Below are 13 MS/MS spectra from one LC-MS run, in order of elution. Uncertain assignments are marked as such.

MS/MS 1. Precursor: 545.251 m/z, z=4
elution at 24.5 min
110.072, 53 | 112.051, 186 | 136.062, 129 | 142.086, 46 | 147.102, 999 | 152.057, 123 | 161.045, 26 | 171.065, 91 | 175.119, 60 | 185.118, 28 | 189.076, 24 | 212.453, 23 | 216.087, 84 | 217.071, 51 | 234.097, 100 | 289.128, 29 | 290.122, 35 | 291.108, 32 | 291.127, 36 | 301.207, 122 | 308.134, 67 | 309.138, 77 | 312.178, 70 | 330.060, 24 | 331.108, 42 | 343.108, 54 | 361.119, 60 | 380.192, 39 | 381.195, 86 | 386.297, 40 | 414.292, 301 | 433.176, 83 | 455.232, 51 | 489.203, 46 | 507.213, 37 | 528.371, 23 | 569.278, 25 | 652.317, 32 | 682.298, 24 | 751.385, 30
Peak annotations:
175.119: y1+ +R
312.178: y2+ +H
569.278: y4+ +QE
301.207: b1+ +[TMT6plex]-A
414.292: b2+ +L
682.298: b9++
652.317: y5-CH4SO+
751.385: y6-CH4SO+
386.297: a2+
110.072: immonium H
Sequence: [TMT6plex]-ALPQNDDHY[Phospho]VM[Oxidation]QEHR, probability 0.90
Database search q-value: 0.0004

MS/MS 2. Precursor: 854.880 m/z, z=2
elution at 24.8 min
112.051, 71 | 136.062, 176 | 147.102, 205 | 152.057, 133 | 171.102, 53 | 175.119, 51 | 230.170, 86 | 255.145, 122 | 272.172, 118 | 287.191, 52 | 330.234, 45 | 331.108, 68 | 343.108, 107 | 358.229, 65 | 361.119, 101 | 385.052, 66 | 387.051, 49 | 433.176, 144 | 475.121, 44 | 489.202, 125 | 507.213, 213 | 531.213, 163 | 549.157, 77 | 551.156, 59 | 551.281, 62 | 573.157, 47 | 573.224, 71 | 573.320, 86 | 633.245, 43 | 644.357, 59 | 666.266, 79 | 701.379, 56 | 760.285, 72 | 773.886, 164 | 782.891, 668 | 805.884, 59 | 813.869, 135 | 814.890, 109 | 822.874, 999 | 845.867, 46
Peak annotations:
175.119: y1+ +R
272.172: y2+ +P
760.285: y6+
287.191: b1+ +[TMT6plex]-G
358.229: b2+ +A
573.320: b4+ +SQ
644.357: b5+ +A
701.379: b6+ +G
255.145: y2-NH3+
330.234: a2+
805.884: parent-H3PO4++
822.874: parent-CH4SO++
845.867: parent-H2O++
230.170: tag ion
Sequence: [TMT6plex]-GASQAGM[Oxidation]TGY[Phospho]GMPR, probability 0.90 / [TMT6plex]-GASQAGMTGY[Phospho]GM[Oxidation]PR, probability 0.05
The peaks do not settle the modification site.
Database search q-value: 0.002

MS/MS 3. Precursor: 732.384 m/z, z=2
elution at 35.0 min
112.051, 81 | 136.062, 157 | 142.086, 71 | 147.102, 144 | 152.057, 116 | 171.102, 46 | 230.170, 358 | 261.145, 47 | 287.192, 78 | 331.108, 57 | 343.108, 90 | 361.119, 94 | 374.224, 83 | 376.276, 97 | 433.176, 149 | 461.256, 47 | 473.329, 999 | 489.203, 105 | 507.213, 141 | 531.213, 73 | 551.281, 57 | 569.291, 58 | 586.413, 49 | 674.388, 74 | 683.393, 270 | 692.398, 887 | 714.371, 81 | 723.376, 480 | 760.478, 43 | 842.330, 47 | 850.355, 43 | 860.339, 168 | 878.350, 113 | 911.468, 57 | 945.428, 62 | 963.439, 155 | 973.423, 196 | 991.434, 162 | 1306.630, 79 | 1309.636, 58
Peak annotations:
376.276: y1+ +K[TMT6plex]
473.329: y2+ +P
586.413: y3+ +I
760.478: y5+ +SS
287.192: b1+ +[TMT6plex]-G
374.224: b2+ +S
461.256: b3+ +S
878.350: b6+ +Y[Phospho]SS
991.434: b7+ +I
860.339: b6-H2O+
973.423: b7-H2O+
850.355: a6+
963.439: a7+
683.393: parent-H3PO4++
723.376: parent-H2O++
230.170: tag ion
Sequence: [TMT6plex]-GSSY[Phospho]SSIPK[TMT6plex], probability 0.99
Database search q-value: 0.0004

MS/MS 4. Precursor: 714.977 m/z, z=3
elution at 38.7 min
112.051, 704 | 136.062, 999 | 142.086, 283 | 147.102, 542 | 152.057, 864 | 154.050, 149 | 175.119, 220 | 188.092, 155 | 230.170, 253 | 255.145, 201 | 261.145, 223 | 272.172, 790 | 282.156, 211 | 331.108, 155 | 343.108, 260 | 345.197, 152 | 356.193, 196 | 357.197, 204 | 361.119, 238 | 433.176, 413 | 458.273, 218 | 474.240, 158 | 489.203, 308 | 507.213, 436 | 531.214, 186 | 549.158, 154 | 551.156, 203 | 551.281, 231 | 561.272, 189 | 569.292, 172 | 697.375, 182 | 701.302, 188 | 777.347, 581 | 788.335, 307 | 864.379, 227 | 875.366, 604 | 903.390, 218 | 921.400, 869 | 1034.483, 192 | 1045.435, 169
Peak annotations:
175.119: y1+ +R
272.172: y2+ +P
458.273: y4+ +SV
701.302: y5+ +Y[Phospho]
788.335: y6+ +S
875.366: y7+ +S
345.197: b1+ +[TMT6plex]-D
474.240: b2+ +E
561.272: b3+ +S
777.347: b5+ +TD
864.379: b6+ +S
921.400: b7+ +G
1034.483: b8+ +L
255.145: y2-NH3+
1045.435: y9-CH4SO+
903.390: b7-H2O+
230.170: tag ion
Sequence: [TMT6plex]-DESTDSGLSM[Oxidation]SSY[Phospho]SVPR, probability 0.99
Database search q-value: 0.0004

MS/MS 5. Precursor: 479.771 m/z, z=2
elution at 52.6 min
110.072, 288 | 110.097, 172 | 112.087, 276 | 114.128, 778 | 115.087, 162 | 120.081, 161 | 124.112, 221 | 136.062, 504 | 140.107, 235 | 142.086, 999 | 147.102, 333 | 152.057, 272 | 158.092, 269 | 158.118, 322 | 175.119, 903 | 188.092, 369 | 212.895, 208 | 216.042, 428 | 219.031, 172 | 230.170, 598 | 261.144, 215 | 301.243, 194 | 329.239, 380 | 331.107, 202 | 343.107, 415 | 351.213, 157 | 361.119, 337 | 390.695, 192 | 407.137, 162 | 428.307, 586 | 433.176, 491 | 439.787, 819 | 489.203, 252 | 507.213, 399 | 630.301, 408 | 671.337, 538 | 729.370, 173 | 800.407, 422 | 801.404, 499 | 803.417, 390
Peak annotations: -
Sequence: unidentified

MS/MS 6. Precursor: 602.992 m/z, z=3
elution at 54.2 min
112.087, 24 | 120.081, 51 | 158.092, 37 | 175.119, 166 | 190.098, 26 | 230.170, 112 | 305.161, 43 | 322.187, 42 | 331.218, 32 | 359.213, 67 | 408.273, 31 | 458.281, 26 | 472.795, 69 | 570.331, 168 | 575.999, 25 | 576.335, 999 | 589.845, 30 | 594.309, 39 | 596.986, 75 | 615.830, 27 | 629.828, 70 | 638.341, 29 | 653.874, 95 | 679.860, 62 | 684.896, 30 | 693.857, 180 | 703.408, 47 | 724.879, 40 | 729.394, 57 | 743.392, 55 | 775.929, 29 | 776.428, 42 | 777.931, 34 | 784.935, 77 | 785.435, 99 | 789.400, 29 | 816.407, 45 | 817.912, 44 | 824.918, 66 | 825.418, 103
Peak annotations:
175.119: y1+ +R
322.187: y2+ +F
724.879: y9++
359.213: b1+ +[TMT6plex]-E
458.281: b2+ +V
408.273: b3++ +K[TMT6plex]
472.795: b4++ +E
594.309: b5++ +Y[Phospho]
629.828: b6++ +A
693.857: b7++ +Q
743.392: b8++ +V
158.092: y1-NH3+
305.161: y2-NH3+
331.218: a1+
570.331: parent-H3PO4+++
596.986: parent-H2O+++
112.087: immonium R-NH3
120.081: immonium F
230.170: tag ion
Sequence: [TMT6plex]-EVK[TMT6plex]EY[Phospho]AQVFR, probability 0.99
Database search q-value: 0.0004

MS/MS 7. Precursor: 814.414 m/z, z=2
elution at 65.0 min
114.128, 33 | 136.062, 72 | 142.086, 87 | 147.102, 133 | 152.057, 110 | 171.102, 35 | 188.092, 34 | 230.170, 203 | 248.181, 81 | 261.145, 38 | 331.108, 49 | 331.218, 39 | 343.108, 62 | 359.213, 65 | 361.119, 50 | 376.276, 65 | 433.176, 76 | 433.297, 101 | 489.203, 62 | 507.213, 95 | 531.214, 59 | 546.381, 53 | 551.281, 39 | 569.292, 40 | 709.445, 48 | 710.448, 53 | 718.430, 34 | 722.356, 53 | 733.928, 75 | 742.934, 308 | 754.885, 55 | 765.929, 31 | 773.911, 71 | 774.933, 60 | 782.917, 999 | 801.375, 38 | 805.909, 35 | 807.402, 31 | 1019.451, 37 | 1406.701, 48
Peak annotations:
376.276: y1+ +K[TMT6plex]
433.297: y2+ +G
546.381: y3+ +L
709.445: y4+ +Y
359.213: b1+ +[TMT6plex]-E
331.218: a1+
230.170: tag ion
Sequence: [TMT6plex]-EY[Phospho]GM[Oxidation]IYLGK[TMT6plex], probability 0.90
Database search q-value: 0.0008

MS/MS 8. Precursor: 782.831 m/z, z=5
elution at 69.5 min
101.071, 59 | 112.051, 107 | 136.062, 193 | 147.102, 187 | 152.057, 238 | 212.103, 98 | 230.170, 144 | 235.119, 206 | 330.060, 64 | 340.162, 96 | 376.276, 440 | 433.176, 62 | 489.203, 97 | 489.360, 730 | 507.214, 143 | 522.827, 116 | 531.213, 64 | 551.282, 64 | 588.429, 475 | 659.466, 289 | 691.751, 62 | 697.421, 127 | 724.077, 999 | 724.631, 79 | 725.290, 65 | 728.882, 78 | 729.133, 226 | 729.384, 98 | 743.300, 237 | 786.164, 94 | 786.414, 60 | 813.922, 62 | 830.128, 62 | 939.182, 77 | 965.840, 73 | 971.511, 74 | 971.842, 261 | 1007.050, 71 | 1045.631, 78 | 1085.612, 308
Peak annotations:
376.276: y1+ +K[TMT6plex]
489.360: y2+ +L
588.429: y3+ +V
659.466: y4+ +A
522.827: b5++
1085.612: b12++
724.077: b12+++
971.511: b18+++
813.922: y12-NH3++
212.103: int PN
235.119: int PH
340.162: int PNQ
743.300: int PHTYED
101.071: immonium Q
230.170: tag ion
Sequence: [TMT6plex]-SEQLK[TMT6plex]PLK[TMT6plex]TY[Phospho]VDPHTYEDPNQAVLK[TMT6plex], probability 0.60 / [TMT6plex]-SEQLK[TMT6plex]PLK[TMT6plex]TYVDPHTY[Phospho]EDPNQAVLK[TMT6plex], probability 0.25
The peaks do not settle the modification site.

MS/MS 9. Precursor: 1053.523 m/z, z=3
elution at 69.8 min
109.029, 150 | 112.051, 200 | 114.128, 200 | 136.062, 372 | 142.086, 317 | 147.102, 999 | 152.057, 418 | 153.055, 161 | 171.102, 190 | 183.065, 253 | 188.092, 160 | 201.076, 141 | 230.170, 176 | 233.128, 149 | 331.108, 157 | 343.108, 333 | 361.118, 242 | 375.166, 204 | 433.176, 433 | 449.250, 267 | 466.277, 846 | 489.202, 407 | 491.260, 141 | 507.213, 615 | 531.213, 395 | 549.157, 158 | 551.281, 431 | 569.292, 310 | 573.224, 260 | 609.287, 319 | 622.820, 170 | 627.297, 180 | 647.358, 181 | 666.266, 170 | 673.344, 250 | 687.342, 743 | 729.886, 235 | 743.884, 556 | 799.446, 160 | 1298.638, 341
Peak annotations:
466.277: y4+
799.446: y7+ +YAV
1298.638: y12+
622.820: b6++
687.342: b7++ +E
743.884: b8++ +L
449.250: y4-NH3+
375.166: int PYN
230.170: tag ion
Sequence: [TMT6plex]-VK[TMT6plex]EEGY[Phospho]ELPYNPATDDYAVPPPR, probability 0.90
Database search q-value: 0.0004

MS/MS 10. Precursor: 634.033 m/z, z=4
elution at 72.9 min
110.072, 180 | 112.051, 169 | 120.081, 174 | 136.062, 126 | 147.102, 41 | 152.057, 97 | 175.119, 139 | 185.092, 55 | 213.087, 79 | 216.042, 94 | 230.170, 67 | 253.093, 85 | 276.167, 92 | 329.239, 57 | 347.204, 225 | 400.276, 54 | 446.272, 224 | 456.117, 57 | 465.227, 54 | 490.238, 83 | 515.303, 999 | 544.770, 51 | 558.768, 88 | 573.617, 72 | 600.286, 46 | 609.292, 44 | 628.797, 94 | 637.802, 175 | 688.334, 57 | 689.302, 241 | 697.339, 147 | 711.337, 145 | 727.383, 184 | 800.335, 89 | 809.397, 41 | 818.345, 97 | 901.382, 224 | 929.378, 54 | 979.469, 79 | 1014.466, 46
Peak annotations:
175.119: y1+ +R
276.167: y2+ +T
347.204: y3+ +A
446.272: y4+ +V
689.302: y5+ +Y[Phospho]
818.345: y6+ +E
329.239: b1+ +[TMT6plex]-V
400.276: b2+ +A
515.303: b3+ +D
727.383: b5+ +PD
979.469: b7+ +HD
490.238: b7++
558.768: b8++ +H
609.292: b9++ +T
637.802: b10++ +G
711.337: b11++ +F
800.335: y6-H2O+
901.382: y7-H3PO4+
1014.466: y8-H3PO4+
600.286: b9-H2O++
628.797: b10-H2O++
809.397: b13-H3PO4++
185.092: int DP-CO
213.087: int DP
253.093: int DH
110.072: immonium H
120.081: immonium F
216.042: immonium Y(ph)
230.170: tag ion
Sequence: [TMT6plex]-VADPDHDHTGFLT[Phospho]EY[Phospho]VATR, probability 0.99
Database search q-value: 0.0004

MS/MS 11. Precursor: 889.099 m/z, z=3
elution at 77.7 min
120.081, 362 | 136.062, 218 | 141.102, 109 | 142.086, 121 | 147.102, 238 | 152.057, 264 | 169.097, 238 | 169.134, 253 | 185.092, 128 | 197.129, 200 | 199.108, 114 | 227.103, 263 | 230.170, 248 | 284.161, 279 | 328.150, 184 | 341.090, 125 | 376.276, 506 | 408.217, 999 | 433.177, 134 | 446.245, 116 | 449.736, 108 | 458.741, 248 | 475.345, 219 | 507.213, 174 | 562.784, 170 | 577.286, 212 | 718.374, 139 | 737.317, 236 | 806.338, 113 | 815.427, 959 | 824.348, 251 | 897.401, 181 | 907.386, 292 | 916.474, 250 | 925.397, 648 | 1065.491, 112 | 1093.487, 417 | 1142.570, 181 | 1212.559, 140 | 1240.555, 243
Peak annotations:
376.276: y1+ +K[TMT6plex]
475.345: y2+ +V
718.374: y3+ +Y[Phospho]
815.427: y4+ +P
408.217: y4++
916.474: y5+ +T
458.741: y5++
1142.570: y7+ +PE
446.245: b2+ +[TMT6plex]-ES
577.286: b3+ +M
737.317: b4+ +C[Carbamidomethyl]
824.348: b5+ +S
925.397: b6+ +T
1093.487: b8+ +PA
1240.555: b9+ +F
449.736: y5-H2O++
562.784: y7-H2O++
806.338: b5-H2O+
907.386: b6-H2O+
897.401: a6+
1065.491: a8+
1212.559: a9+
141.102: int PA-CO
169.097: int PA
169.134: int PV-CO
185.092: int SP
197.129: int PV
199.108: int TP
227.103: int PE
284.161: int PVS
328.150: int PET
341.090: int PY[Phospho]
120.081: immonium F
230.170: tag ion
Sequence: [TMT6plex]-ESMC[Carbamidomethyl]STPAFPVSPETPY[Phospho]VK[TMT6plex], probability 0.99
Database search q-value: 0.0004

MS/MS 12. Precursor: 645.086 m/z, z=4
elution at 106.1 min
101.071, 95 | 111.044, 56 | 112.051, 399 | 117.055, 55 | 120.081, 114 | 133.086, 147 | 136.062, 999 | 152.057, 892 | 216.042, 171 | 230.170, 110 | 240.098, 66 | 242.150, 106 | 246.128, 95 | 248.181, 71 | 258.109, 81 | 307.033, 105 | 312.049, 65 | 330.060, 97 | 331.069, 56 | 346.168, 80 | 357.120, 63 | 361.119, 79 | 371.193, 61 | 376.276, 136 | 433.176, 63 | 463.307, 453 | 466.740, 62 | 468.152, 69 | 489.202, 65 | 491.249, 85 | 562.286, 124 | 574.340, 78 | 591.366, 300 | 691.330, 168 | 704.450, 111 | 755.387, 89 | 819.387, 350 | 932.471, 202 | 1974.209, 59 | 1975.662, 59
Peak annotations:
376.276: y1+ +K[TMT6plex]
463.307: y2+ +S
591.366: y3+ +Q
704.450: y4+ +I
491.249: b2+ +[TMT6plex]-NM[Oxidation]
562.286: b3+ +A
691.330: b4+ +E
819.387: b5+ +Q
932.471: b6+ +I
574.340: y3-NH3+
755.387: b5-CH4SO+
371.193: int EQI
101.071: immonium Q
216.042: immonium Y(ph)
230.170: tag ion
Sequence: [TMT6plex]-NM[Oxidation]AEQIIQEIY[Phospho]SQIQSK[TMT6plex], probability 0.90 / [TMT6plex]-NM[Oxidation]AEQIIQEIYS[Phospho]QIQSK[TMT6plex], probability 0.10
The peaks do not settle the modification site.
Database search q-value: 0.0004

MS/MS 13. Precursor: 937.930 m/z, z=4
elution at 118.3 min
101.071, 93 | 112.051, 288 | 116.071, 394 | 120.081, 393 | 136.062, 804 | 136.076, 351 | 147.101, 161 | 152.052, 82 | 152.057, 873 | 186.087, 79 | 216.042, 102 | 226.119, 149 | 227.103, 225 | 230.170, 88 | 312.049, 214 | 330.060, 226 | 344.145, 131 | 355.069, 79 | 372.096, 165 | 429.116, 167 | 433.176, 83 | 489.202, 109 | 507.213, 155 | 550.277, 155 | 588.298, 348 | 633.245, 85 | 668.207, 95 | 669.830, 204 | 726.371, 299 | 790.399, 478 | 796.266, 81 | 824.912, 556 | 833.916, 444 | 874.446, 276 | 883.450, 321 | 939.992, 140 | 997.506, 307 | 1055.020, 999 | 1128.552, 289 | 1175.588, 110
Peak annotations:
116.071: y1+ +P
1175.588: b8+
588.298: b8++
669.830: b9++ +Y
726.371: b10++ +L
790.399: b11++ +Q
833.916: b12++ +S
883.450: b13++ +V
939.992: b14++ +L
997.506: b15++ +D
1055.020: b16++ +D
1128.552: b17++ +F
226.119: y2-H2O+
227.103: y2-NH3+
824.912: b12-H2O++
874.446: b13-H2O++
186.087: int GQ
344.145: int LDD
372.096: int QY[Phospho]
429.116: int GQY[Phospho]
101.071: immonium Q
120.081: immonium F
136.076: immonium Y
216.042: immonium Y(ph)
230.170: tag ion
Sequence: [TMT6plex]-AEERPTFDYLQSVLDDFYTATEGQY[Phospho]QQQP, probability 0.55 / [TMT6plex]-AEERPTFDYLQSVLDDFY[Phospho]TATEGQYQQQP, probability 0.35
The peaks do not settle the modification site.

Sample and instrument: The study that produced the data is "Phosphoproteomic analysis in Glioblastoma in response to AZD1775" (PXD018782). The sample under study is from Homo sapiens. Peptides were produced with trypsin as the protease. MS2 fragmentation method: HCD.